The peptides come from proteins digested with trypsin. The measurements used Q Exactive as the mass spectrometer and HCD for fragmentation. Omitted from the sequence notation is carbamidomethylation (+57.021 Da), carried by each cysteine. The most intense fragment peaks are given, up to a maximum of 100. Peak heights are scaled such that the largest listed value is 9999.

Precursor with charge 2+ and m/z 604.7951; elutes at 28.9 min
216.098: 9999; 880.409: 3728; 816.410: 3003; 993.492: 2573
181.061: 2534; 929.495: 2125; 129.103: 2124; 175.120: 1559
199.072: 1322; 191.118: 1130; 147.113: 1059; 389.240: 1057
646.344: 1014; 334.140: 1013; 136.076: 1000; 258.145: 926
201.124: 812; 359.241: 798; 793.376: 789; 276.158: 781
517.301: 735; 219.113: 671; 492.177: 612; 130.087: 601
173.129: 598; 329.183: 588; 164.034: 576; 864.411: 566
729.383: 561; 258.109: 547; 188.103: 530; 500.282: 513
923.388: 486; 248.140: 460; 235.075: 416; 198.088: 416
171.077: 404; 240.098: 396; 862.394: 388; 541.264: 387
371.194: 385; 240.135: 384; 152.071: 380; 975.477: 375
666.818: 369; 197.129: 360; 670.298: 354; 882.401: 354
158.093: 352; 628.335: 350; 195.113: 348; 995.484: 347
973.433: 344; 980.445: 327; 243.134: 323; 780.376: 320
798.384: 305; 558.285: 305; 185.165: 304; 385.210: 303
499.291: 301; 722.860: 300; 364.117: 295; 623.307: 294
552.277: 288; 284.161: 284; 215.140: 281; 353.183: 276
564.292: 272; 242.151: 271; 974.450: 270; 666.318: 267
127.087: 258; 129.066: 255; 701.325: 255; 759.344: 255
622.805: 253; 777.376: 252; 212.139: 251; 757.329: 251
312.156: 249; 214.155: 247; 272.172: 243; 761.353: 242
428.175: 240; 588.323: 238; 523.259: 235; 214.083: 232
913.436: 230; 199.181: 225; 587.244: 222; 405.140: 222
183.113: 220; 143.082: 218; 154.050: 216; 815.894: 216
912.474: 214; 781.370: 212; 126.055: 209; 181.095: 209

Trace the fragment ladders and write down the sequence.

Neutral precursor mass: 1207.576 Da, from m/z 604.7951 at charge 2+.

y ions in order from the C-terminus, measured from water plus a proton (19.018):
y1 147.113: +128.095 = K
y2 276.158: +129.045 = E
y3 389.240: +113.082 = L/I
y4 517.301: +128.061 = Q
y5 646.344: +129.043 = E
y6 793.376: +147.032 = M(+15.99)
y7 880.409: +87.033 = S
y8 993.492: +113.083 = L/I
Last y ion to MH+: 215.09 = maybe N + T, or Q + S; order not shown

b ladder as read from the N-terminus, with a proton (1.007) as the base:
b2 216.098: +215.091 = maybe N + T, or Q + S; order not shown
b3 329.183: +113.085 = L/I

These singly charged ions give only part of the sequence: {215.091}LSM(ox)EQLEK. L = Leu or Ile.

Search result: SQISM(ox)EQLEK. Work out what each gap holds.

The gap of 215.091 is SQ, calculated 215.091.
Total: 1207.575 Da calculated, 1207.576 Da from the precursor.

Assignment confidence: almost certain, 99%
Fragment annotation: 129.103: y1-H2O+; 130.087: y1-NH3+; 147.113: y1+; 173.129: int. IS-CO; 183.113: int. IS-H2O; 188.103: a2+; 198.088: b2-H2O+; 199.072: b2-NH3+; 201.124: int. IS; 214.155: int. QI-CO; 215.140: int. LE-CO; 216.098: b2+; 235.075: int. SM(ox); 240.098: int. EQ-H2O; 242.151: int. QI; 243.134: int. LE; 258.109: int. EQ; 258.145: y2-H2O+; 276.158: y2+; 312.156: b3-NH3+; 329.183: b3+; 353.183: int. EQL-H2O; 364.117: int. SM(ox)E; 371.194: int. EQL; 389.240: y3+; 492.177: int. SM(ox)EQ; 499.291: y4-H2O+; 517.301: y4+; 552.277: y9-H2O++; 628.335: y5-H2O+; 646.344: y5+; 729.383: y6-CH4SO+; 793.376: y6+; 816.410: y7-CH4SO+; 862.394: y7-H2O+; 880.409: y7+; 929.495: y8-CH4SO+; 975.477: y8-H2O+; 993.492: y8+